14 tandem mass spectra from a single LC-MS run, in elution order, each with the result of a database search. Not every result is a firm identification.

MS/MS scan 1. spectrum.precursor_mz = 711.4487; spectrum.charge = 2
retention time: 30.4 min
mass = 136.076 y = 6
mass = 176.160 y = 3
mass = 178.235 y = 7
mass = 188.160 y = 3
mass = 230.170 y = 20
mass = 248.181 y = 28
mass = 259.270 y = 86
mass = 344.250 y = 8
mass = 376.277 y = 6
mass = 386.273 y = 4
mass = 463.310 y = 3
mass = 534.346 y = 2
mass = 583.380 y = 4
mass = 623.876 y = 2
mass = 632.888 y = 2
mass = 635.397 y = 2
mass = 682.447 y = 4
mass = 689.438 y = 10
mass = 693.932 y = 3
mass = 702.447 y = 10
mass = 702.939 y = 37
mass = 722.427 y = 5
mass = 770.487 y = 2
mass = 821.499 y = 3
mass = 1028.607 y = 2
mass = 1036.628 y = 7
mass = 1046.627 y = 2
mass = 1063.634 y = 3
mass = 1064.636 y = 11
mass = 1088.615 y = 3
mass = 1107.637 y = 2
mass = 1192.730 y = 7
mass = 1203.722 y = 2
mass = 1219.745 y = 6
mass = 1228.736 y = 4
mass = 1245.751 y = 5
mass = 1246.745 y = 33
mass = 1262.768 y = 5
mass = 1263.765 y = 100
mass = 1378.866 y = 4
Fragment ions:
y1 +K(tmt): 376.277
y2 +S: 463.310
y3 +A: 534.346
y4 +T: 635.397
y5 +S: 722.427
y6 +V: 821.499
b1 +(tmt)-R: 386.273
b3-NH3: 583.380
b4-NH3: 682.447
b8-NH3: 1028.607
tag ion: 230.170
Candidate peptides: {"(tmt)-RTLVSTASK(tmt) with an M+1 precursor": "90%"}
Modifications: a TMT 6/10/11-plex tag on the N-terminus and a TMT 6/10/11-plex tag on K9 | Protein: D-alanyl-D-alanine carboxypeptidase DacB (dacB, P35150) | Position in protein: 229-237

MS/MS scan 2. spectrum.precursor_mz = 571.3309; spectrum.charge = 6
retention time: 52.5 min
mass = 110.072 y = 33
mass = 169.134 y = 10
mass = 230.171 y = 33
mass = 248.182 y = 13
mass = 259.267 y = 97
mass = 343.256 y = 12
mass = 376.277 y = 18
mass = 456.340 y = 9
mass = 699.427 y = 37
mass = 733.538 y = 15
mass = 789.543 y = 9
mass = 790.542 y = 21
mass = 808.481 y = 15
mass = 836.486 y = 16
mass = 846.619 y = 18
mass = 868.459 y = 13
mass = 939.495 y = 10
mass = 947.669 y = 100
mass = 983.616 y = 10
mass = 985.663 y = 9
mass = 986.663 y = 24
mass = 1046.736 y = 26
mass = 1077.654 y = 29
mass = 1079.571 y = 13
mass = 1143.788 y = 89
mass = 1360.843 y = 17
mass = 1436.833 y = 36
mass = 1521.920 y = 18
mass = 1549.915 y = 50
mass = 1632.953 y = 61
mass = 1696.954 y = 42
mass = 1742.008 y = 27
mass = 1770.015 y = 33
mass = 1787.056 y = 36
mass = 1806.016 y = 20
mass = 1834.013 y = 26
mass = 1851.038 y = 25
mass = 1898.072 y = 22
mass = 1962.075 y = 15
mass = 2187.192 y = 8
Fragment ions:
y1 +K(tmt): 376.277
y2 +K(tmt): 733.538
y3 +I: 846.619
y4 +T: 947.669
y5 +V: 1046.736
y6 +P: 1143.788
y8 +GC(cam): 1360.843
b1 +(tmt)-I: 343.256
b2 +I: 456.340
b4 +QD: 699.427
b5 +H: 836.486
b7 +QD: 1079.571
b8 +K(tmt): 1436.833
b9 +L: 1549.915
b10 +M(ox): 1696.954
b11 +H: 1834.013
b12 +Q: 1962.075
b10-CH4SO: 1632.953
b11-CH4SO: 1770.015
b12-CH4SO: 1898.072
a9: 1521.920
a11: 1806.016
imm H: 110.072
tag ion: 230.171
Candidate peptides: {"(tmt)-IIQDHQDK(tmt)LM(ox)HQVGC(cam)PVTIK(tmt)K(tmt) with an M+2 precursor": "75%", "(tmt)-IIQDHQDK(tmt)LM(ox)HQ(deam)VGC(cam)PVTIK(tmt)K(tmt) with an M+1 precursor": "20%"}
Protein: Homoserine dehydrogenase (hom, P19582) | Position in protein: 21-41

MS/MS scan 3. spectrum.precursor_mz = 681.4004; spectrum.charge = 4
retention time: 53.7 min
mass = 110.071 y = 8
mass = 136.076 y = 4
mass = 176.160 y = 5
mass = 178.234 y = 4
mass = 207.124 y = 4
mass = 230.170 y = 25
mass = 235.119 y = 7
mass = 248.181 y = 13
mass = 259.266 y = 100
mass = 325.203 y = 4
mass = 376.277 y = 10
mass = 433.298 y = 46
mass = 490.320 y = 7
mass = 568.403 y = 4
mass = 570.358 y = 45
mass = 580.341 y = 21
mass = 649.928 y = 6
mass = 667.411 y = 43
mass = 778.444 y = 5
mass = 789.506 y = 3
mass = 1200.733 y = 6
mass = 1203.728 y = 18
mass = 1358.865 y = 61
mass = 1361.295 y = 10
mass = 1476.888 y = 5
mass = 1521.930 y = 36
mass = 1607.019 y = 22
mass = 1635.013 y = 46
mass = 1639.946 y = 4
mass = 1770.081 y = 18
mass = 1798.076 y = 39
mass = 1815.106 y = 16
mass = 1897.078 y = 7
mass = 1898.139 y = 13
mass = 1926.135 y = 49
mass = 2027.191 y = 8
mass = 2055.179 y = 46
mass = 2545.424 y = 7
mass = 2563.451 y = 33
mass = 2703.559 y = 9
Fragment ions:
y1 +K(tmt): 376.277
y2 +G: 433.298
y3 +H: 570.358
y4 +P: 667.411
b6: 1358.865
b7 +Y: 1521.930
b8 +L: 1635.013
b9 +Y: 1798.076
b10 +Q: 1926.135
b11 +E: 2055.179
y5-H2O: 778.444
a8: 1607.019
a9: 1770.081
a10: 1898.139
a11: 2027.191
parent^2: 1361.295
internal PH-CO: 207.124
internal PH: 235.119
imm H: 110.071
imm Y: 136.076
tag ion: 230.170
Candidate peptides: {"(tmt)-K(tmt)EGLK(tmt)DYLYQEPHGK(tmt) with an M+1 precursor": "99%"}
Modifications: a TMT 6/10/11-plex tag on the N-terminus, a TMT 6/10/11-plex tag on K1, a TMT 6/10/11-plex tag on K5 and a TMT 6/10/11-plex tag on K15 | Protein: Spore coat protein G (cotG, P39801) | Position in protein: 18-32

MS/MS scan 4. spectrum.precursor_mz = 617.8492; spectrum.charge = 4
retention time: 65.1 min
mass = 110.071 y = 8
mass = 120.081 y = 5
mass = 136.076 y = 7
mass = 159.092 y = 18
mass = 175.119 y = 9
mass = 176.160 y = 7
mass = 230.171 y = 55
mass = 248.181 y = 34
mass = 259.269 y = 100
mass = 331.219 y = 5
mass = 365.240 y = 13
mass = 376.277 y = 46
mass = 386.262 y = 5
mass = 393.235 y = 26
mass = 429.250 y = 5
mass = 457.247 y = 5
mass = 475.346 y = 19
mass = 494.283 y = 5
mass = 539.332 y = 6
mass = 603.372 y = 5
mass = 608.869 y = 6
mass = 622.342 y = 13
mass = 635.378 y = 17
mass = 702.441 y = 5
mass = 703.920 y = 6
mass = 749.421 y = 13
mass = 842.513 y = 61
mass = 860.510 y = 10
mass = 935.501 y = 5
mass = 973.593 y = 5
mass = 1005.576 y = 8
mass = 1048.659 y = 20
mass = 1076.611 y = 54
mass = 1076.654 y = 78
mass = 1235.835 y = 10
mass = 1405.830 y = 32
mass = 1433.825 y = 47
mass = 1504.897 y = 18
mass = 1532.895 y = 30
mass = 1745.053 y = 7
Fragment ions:
y1 +K(tmt): 376.277
y2 +V: 475.346
y3 +C(cam): 635.378
y4 +N: 749.421
y5 +W: 935.501
b1 +(tmt)-T: 331.219
b2 +Y: 494.283
b3 +Q: 622.342
b5 +PK(tmt): 1076.654
b8 +PPY: 1433.825
b9 +V: 1532.895
a5: 1048.659
a8: 1405.830
a9: 1504.897
internal PPYV: 457.247
imm Y: 136.076
imm W: 159.092
tag ion: 230.171
Candidate peptides: {"(tmt)-TYQPK(tmt)PPYVWNC(cam)VK(tmt) with an M+1 precursor": "99%"}
Modifications: a TMT 6/10/11-plex tag on the N-terminus, a TMT 6/10/11-plex tag on K5, carbamidomethylation on C12 and a TMT 6/10/11-plex tag on K14 | Protein: Stage V sporulation protein AC (spoVAC, P40868) | Position in protein: 14-27

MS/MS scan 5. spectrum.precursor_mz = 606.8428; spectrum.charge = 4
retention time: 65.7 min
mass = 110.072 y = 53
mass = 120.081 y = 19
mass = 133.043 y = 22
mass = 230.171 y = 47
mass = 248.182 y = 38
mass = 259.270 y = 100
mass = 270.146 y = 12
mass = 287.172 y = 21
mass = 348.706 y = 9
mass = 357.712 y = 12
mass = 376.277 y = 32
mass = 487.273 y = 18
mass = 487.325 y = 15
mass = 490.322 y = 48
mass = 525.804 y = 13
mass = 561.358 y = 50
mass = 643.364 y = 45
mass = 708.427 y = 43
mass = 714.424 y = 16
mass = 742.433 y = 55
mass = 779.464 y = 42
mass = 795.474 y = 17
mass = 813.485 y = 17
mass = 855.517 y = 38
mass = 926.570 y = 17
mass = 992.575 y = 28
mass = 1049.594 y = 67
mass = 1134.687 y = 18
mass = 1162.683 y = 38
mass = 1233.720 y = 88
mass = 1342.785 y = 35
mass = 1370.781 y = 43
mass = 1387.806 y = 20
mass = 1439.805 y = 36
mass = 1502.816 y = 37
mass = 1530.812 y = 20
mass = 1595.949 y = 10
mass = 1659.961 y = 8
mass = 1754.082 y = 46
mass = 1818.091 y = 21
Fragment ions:
y1 +K(tmt): 376.277
y2 +N: 490.322
y3 +A: 561.358
y4 +F: 708.427
y5 +A: 779.464
b2 +(tmt)-EQ: 487.273
b4 +VG: 643.364
b5 +V: 742.433
b6 +I: 855.517
b7 +H: 992.575
b8 +G: 1049.594
b9 +I: 1162.683
b10 +A: 1233.720
b11 +H: 1370.781
b12 +C(cam): 1530.812
a9: 1134.687
a11: 1342.785
a12: 1502.816
imm H: 110.072
imm F: 120.081
imm C(cam): 133.043
tag ion: 230.171
Candidate peptides: {"(tmt)-EQVGVIHGIAHC(cam)IAFANK(tmt) with an M+2 precursor": "99%"}
Modifications: a TMT 6/10/11-plex tag on the N-terminus, carbamidomethylation on C12 and a TMT 6/10/11-plex tag on K18 | Protein: Enoyl-[acyl-carrier-protein] reductase [NADH] FabI (fabI, P54616) | Position in protein: 83-100

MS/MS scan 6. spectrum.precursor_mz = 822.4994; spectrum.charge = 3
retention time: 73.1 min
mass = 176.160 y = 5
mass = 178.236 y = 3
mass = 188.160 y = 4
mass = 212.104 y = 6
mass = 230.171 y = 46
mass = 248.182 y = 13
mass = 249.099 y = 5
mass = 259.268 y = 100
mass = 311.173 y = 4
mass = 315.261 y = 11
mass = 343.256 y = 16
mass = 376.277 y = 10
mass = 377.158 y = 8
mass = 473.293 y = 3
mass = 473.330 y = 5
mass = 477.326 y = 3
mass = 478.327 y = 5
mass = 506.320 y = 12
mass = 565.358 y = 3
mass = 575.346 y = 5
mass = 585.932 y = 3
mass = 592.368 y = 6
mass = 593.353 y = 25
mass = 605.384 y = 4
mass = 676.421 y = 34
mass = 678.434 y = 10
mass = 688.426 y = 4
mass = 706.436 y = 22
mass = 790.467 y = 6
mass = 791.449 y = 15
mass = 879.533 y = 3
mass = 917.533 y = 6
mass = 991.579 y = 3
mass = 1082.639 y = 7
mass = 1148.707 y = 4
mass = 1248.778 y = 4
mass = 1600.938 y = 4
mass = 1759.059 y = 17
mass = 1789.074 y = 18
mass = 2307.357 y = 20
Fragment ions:
y1 +K(tmt): 376.277
y2 +T: 477.326
y3 +Q: 605.384
y4 +A: 676.421
y5 +N(deam): 791.449
y6 +K(tmt): 1148.707
y12^2: 879.533
b1 +(tmt)-L: 343.256
b2 +Y: 506.320
b3 +S: 593.353
b4 +L: 706.436
b6 +PN: 917.533
b3-H2O: 575.346
b4-H2O: 688.426
a1: 315.261
a2: 478.327
a3: 565.358
internal PNV: 311.173
tag ion: 230.171
Candidate peptides: {"(tmt)-LYSLPNVTVVK(tmt)N(deam)AQTK(tmt) with an M+2 precursor": "90%"}
Modifications: a TMT 6/10/11-plex tag on the N-terminus, a TMT 6/10/11-plex tag on K11, deamidation on N12 and a TMT 6/10/11-plex tag on K16 | Protein: NADH dehydrogenase (ahpF, P42974) | Position in protein: 392-407

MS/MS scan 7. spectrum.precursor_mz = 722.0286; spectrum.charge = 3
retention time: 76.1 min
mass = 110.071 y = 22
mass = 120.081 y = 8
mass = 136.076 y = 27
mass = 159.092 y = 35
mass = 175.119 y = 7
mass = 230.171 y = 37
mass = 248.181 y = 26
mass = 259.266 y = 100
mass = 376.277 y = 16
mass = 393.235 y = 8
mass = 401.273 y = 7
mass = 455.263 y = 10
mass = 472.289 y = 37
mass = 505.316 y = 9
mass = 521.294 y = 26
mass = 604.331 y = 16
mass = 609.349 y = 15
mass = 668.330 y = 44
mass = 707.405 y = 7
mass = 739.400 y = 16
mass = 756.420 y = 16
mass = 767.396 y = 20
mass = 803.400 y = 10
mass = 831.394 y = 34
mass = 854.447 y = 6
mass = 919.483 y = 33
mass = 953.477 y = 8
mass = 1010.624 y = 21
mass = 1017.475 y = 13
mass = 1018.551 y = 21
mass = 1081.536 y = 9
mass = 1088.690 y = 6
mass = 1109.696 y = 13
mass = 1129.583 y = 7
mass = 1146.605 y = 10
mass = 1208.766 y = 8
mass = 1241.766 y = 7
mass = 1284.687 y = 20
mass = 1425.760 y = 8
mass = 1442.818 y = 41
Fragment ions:
y1 +R: 175.119
y4 +PVT: 472.289
y5 +H: 609.349
y6 +F: 756.420
y7 +Y: 919.483
y8 +V: 1018.551
y9 +Q: 1146.605
b1 +(tmt)-Y: 393.235
b2 +Q: 521.294
b3 +M(ox): 668.330
b4 +Y: 831.394
b5 +W: 1017.475
y4-NH3: 455.263
y9-NH3: 1129.583
b3-CH4SO: 604.331
b4-CH4SO: 767.396
b5-CH4SO: 953.477
b6-CH4SO: 1081.536
a4: 803.400
imm H: 110.071
imm F: 120.081
imm Y: 136.076
imm W: 159.092
tag ion: 230.171
Candidate peptides: {"(tmt)-YQM(ox)YWQVYFHPVTR with an M+1 precursor": "99%"}
Modifications: a TMT 6/10/11-plex tag on the N-terminus and oxidation on M3 | Protein: Uncharacterized protein YwfO (ywfO, P39651) | Position in protein: 226-239

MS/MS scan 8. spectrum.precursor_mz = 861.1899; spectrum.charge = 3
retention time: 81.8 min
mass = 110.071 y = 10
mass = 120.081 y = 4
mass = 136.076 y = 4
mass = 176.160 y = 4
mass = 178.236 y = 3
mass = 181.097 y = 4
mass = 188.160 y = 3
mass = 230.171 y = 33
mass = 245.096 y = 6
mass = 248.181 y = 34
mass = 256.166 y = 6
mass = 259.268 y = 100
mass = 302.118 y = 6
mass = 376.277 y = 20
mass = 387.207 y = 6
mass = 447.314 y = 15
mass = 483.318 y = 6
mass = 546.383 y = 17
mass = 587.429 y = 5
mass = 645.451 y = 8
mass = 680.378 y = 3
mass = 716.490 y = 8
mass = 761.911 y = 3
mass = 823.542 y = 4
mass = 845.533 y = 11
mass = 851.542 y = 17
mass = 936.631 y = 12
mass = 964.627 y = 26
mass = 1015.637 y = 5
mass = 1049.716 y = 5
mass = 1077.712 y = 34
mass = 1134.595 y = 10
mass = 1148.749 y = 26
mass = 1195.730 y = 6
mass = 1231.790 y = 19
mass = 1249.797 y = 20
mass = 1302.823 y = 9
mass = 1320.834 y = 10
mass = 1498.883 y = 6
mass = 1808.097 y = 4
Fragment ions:
y1 +K(tmt): 376.277
y2 +A: 447.314
y3 +V: 546.383
y4 +V: 645.451
y5 +A: 716.490
y6 +E: 845.533
y8 +GI: 1015.637
b1 +(tmt)-K(tmt): 587.429
b3 +YT: 851.542
b4 +L: 964.627
b5 +I: 1077.712
b6 +A: 1148.749
b7 +T: 1249.797
b8 +A: 1320.834
y10-CH4SO: 1195.730
b7-H2O: 1231.790
b8-H2O: 1302.823
a3: 823.542
a4: 936.631
a5: 1049.716
internal PM(ox): 245.096
internal PM(ox)G: 302.118
imm Y: 136.076
tag ion: 230.171
Candidate peptides: {"(tmt)-K(tmt)YTLIATAPM(ox)GIEAVVAK(tmt) with an M+2 precursor": "95%"}
Modifications: a TMT 6/10/11-plex tag on the N-terminus, a TMT 6/10/11-plex tag on K1, oxidation on M10 and a TMT 6/10/11-plex tag on K18 | Protein: Putative RNA methyltransferase YpsC (ypsC, P50840) | Position in protein: 3-20

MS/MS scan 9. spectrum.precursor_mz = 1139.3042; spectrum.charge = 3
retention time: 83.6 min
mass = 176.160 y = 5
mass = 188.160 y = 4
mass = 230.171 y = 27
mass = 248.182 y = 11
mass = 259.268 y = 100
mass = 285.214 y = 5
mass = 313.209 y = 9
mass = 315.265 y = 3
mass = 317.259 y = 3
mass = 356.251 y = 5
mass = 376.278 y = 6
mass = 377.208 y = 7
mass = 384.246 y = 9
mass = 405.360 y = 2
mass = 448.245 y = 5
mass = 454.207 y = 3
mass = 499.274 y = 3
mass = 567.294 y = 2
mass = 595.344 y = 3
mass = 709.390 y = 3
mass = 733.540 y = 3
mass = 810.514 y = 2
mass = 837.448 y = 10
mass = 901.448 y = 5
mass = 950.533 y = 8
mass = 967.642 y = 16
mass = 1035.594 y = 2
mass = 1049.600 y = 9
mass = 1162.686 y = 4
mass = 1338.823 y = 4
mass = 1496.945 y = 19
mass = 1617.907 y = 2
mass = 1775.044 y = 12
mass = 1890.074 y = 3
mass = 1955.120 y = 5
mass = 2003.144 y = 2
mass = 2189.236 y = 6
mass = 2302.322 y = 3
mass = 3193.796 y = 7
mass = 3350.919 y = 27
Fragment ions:
y1 +K(tmt): 376.278
y2 +K(tmt): 733.540
y4 +SF: 967.642
y7 +K(tmt)GD: 1496.945
y9 +YD: 1775.044
y10 +D: 1890.074
y11 +L: 2003.144
y12 +W: 2189.236
y13 +I: 2302.322
b1 +(tmt)-M(ox): 377.208
b2 +A: 448.245
b6: 901.448
b2-CH4SO: 384.246
b4-CH4SO: 595.344
b5-CH4SO: 709.390
b6-CH4SO: 837.448
b7-CH4SO: 950.533
b8-CH4SO: 1049.600
b9-CH4SO: 1162.686
internal PNNQ: 454.207
internal PNNQL: 567.294
tag ion: 230.171
Candidate peptides: {"(tmt)-M(ox)APNNQLVIWLDYDK(tmt)GDSFK(tmt)K(tmt) with an M+1 precursor": "99%"}
Modifications: a TMT 6/10/11-plex tag on the N-terminus, oxidation on M1, a TMT 6/10/11-plex tag on K15, a TMT 6/10/11-plex tag on K20 and a TMT 6/10/11-plex tag on K21 | Protein: Protein translocase subunit SecDF (secDF, O32047) | Position in protein: 167-187

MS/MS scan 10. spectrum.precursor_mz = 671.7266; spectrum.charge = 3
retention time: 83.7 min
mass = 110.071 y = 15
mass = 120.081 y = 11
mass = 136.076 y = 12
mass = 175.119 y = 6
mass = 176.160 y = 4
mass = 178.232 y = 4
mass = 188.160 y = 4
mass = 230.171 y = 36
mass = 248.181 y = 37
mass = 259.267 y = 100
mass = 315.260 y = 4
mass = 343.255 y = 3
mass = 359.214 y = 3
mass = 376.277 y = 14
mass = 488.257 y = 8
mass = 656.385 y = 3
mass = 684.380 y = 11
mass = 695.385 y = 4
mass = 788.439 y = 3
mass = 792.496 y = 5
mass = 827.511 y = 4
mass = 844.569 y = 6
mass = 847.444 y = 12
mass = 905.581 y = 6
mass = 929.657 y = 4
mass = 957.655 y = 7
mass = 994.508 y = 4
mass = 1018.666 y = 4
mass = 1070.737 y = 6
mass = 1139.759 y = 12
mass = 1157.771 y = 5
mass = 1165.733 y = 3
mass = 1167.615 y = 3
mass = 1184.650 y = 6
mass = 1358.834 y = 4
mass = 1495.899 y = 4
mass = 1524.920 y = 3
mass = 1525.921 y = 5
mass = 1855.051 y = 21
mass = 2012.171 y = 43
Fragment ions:
y1 +R: 175.119
y4 +YK(tmt)P: 792.496
y5 +L: 905.581
y6 +L: 1018.666
y7 +F: 1165.733
y10 +PVY: 1524.920
b1 +(tmt)-E: 359.214
b2 +E: 488.257
b4 +PV: 684.380
b5 +Y: 847.444
b6 +F: 994.508
y8-NH3^2: 656.385
parent: 2012.171
imm F: 120.081
imm Y: 136.076
tag ion: 230.171
y10 iso1: 1525.921
Candidate peptides: {"(tmt)-EEPVYFLLYK(tmt)PR with an M+1 precursor": "99%"}
Modifications: a TMT 6/10/11-plex tag on the N-terminus and a TMT 6/10/11-plex tag on K10 | Protein: Ribosomal large subunit pseudouridine synthase B (rluB, P35159) | Position in protein: 58-69

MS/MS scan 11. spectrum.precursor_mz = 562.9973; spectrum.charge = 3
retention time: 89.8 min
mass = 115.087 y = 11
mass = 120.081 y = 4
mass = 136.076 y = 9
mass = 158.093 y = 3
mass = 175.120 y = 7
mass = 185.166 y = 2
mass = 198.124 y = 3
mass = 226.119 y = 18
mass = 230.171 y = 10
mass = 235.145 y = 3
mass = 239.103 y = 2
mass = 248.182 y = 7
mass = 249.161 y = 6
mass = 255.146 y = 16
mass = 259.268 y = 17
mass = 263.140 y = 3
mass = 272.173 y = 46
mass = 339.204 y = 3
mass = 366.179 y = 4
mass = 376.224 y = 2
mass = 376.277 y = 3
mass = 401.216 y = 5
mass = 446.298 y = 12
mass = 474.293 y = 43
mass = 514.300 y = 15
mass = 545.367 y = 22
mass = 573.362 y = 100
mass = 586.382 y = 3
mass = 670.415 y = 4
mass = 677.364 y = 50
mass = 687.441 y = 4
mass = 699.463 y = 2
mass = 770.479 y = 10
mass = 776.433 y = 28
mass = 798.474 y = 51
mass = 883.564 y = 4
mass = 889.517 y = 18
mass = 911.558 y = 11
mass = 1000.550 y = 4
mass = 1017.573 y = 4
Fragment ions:
y1 +R: 175.120
y2 +P: 272.173
y3 +E: 401.216
y4 +I: 514.300
y5 +Y: 677.364
y6 +V: 776.433
y7 +L: 889.517
y8 +Q: 1017.573
b2 +(tmt)-PF: 474.293
b3 +V: 573.362
b4 +P: 670.415
b5 +Q: 798.474
b6 +L: 911.558
y1-NH3: 158.093
y2-NH3: 255.146
y8-NH3: 1000.550
a2: 446.298
a3: 545.367
a5: 770.479
a6: 883.564
internal PQ-CO: 198.124
internal PQ: 226.119
internal VY-CO: 235.145
internal VY: 263.140
internal PQL: 339.204
internal LVY: 376.224
imm F: 120.081
imm Y: 136.076
tag ion: 230.171
Candidate peptides: {"(tmt)-PFVPQLVYIEPR": "99%"}
Modifications: a TMT 6/10/11-plex tag on the N-terminus | Protein: Spore photoproduct lyase (splB, P37956) | Position in protein: 4-15

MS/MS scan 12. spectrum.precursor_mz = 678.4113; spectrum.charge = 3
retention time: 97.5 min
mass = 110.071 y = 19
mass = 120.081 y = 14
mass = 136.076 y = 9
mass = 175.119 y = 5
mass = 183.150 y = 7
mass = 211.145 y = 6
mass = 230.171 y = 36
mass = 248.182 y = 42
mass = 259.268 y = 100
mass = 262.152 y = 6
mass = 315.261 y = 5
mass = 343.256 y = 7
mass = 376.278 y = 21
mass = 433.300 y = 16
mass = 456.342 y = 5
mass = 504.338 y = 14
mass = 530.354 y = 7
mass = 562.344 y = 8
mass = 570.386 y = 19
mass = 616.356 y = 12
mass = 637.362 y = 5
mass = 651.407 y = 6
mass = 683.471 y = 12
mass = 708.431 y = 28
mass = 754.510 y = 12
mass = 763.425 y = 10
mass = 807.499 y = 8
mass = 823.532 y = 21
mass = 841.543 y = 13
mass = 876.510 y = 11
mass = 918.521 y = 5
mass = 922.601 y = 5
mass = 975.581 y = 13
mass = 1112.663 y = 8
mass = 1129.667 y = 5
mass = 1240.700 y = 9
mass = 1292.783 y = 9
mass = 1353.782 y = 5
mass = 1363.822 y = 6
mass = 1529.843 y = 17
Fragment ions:
y1 +K(tmt): 376.278
y2 +G: 433.300
y3 +A: 504.338
y4 +F: 651.407
y5 +G: 708.431
y6 +V: 807.499
b1 +(tmt)-I: 343.256
b2 +I: 456.342
b3 +N: 570.386
b4 +I: 683.471
b5 +A: 754.510
b6 +S: 841.543
b9 +VN(deam)G: 1112.663
b6-H2O: 823.532
b7-H2O: 922.601
b12-H2O: 1363.822
a1: 315.261
imm F: 120.081
tag ion: 230.171
Candidate peptides: {"(tmt)-IINIASVN(deam)GLVGFAGK(tmt) with an M+1 precursor": "90%"}
Modifications: a TMT 6/10/11-plex tag on the N-terminus, deamidation on N8 and a TMT 6/10/11-plex tag on K16 | Protein: Uncharacterized oxidoreductase YxjF (yxjF, P42317) | Position in protein: 134-149

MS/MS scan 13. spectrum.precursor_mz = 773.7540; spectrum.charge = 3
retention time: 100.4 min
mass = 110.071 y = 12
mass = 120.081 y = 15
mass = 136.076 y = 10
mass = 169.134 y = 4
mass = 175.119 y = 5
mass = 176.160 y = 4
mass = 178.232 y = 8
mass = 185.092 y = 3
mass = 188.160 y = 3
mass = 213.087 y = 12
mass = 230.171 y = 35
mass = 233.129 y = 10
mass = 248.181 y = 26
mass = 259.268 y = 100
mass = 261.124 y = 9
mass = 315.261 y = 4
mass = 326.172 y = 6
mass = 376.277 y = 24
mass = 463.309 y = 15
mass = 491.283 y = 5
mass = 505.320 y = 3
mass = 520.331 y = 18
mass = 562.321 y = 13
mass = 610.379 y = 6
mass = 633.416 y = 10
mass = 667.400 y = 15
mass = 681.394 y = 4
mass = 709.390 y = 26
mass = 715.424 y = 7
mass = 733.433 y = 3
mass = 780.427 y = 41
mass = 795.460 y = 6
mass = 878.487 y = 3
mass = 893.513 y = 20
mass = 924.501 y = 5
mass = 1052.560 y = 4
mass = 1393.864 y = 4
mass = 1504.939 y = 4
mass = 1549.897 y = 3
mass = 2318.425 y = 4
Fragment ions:
y1 +K(tmt): 376.277
y2 +S: 463.309
y3 +F: 610.379
y4 +G: 667.400
y5 +Q: 795.460
y6 +E: 924.501
y7 +Q: 1052.560
b2 +(tmt)-NF: 491.283
b3 +A: 562.321
b4 +F: 709.390
b5 +A: 780.427
b6 +I: 893.513
a4: 681.394
internal PY-CO: 233.129
internal PY: 261.124
imm F: 120.081
imm Y: 136.076
tag ion: 230.171
Candidate peptides: {"(tmt)-NFAFAIPYLQEQGFSK(tmt) with an M+1 precursor": "95%"}
Modifications: a TMT 6/10/11-plex tag on the N-terminus and a TMT 6/10/11-plex tag on K16 | Protein: Glycerol-3-phosphate transporter (glpT, P37948) | Position in protein: 47-62

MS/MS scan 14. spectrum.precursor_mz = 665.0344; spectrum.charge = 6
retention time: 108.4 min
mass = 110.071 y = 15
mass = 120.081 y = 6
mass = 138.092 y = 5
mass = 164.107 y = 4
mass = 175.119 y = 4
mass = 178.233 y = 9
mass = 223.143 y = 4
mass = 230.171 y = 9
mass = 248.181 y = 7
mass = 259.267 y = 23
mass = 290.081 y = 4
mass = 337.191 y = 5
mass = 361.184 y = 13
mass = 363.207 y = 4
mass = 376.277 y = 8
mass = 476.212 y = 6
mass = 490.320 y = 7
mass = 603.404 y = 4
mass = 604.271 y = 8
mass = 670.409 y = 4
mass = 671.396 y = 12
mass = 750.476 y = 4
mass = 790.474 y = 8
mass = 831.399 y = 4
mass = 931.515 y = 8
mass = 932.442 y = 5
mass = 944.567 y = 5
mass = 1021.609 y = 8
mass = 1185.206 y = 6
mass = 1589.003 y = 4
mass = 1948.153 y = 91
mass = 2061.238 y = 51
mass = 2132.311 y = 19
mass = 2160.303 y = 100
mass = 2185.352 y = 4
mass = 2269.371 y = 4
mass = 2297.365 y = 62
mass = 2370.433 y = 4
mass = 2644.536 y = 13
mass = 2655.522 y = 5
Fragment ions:
y1 +R: 175.119
y3 +GE: 361.184
y4 +D: 476.212
y5 +Q: 604.271
y7 +NI: 831.399
y8 +T: 932.442
b2 +(tmt)-IF: 490.320
b4 +FI: 750.476
b6 +RD: 1021.609
b9 +PLK(tmt): 1589.003
b12 +FPD: 1948.153
b13 +L: 2061.238
b14 +V: 2160.303
b15 +H: 2297.365
a14: 2132.311
a15: 2269.371
imm H: 110.071
imm F: 120.081
tag ion: 230.171
Candidate peptides: {"(tmt)-IFFIRDPLK(tmt)FPDLVHAFQPDPVTNIQDGER with an M+2 precursor": "85%"}
Modifications: a TMT 6/10/11-plex tag on the N-terminus and a TMT 6/10/11-plex tag on K9 | Protein: Catalase X (katX, P94377) | Position in protein: 165-194

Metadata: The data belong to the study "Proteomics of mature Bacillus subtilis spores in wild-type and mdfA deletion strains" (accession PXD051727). The material is from Bacillus subtilis PY79. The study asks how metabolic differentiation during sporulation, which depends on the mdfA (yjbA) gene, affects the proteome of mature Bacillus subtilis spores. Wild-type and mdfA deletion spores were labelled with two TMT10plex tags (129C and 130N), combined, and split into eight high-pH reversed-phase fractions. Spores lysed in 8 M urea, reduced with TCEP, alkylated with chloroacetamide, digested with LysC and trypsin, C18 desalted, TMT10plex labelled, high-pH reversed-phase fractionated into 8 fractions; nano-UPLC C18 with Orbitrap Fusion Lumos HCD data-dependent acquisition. Sample details: strain: PY79; material: mature spores; extract: high pH reversed-phase peptide fraction; fraction: 7. Enzyme: trypsin.